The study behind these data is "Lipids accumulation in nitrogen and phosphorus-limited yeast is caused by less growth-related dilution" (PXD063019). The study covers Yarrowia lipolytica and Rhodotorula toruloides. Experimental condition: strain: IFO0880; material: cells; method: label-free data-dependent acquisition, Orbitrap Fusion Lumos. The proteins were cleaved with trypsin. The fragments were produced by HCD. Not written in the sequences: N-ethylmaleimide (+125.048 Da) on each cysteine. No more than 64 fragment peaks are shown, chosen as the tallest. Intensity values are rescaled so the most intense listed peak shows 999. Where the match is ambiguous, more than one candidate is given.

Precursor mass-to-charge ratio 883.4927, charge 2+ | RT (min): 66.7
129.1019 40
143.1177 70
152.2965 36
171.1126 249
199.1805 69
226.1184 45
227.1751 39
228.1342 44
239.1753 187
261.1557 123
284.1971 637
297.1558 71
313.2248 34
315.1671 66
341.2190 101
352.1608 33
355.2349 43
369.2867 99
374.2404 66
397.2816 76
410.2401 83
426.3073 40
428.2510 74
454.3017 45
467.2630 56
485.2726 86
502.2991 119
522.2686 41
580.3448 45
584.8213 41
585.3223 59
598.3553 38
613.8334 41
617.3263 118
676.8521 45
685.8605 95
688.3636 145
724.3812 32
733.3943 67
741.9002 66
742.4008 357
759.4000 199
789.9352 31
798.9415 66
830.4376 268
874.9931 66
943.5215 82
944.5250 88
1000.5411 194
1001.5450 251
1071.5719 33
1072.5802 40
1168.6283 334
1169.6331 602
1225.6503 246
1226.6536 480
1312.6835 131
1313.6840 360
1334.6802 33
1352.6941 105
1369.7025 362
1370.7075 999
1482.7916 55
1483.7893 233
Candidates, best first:
1) VAIIGSGPAGLAAADQLNK (99%)
Modifications: none
Molecular formula: C77H132N22O25
Precursor error: -1.4 ppm
Matched intensity: 50%
Backbone bonds with an ion: 16 of 18
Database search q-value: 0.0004
Measured neutral mass: 1764.971 Da
Residues whose order the peaks leave open: V1-A2, N18-K19
Annotated peaks: y1-18 = 129.1019; a2 = 143.1177; b2 = 171.1126; int II-28 = 199.1805; int GPA = 226.1184; int II = 227.1751; int LN = 228.1342; y2 = 261.1557; b3 = 284.1971; int IGSG = 315.1671; int AIIG = 355.2349; a4 = 369.2867; y3 = 374.2404; b4 = 397.2816; int PAGLA = 410.2401; a5 = 426.3073; b5 = 454.3017; y4-17 = 485.2726; y4 = 502.2991; b7-18 = 580.3448; y12^2 = 584.8213; b7 = 598.3553; y5 = 617.3263; y6 = 688.3636; y16^2 = 741.9002; y7 = 759.4000; y17-17^2 = 789.9352; y8 = 830.4376; y9 = 943.5215; y9+i = 944.5250; y10 = 1000.5411; y11 = 1071.5719; y11+i = 1072.5802; y12 = 1168.6283; y13 = 1225.6503; y14 = 1312.6835; y15 = 1369.7025; y16 = 1482.7916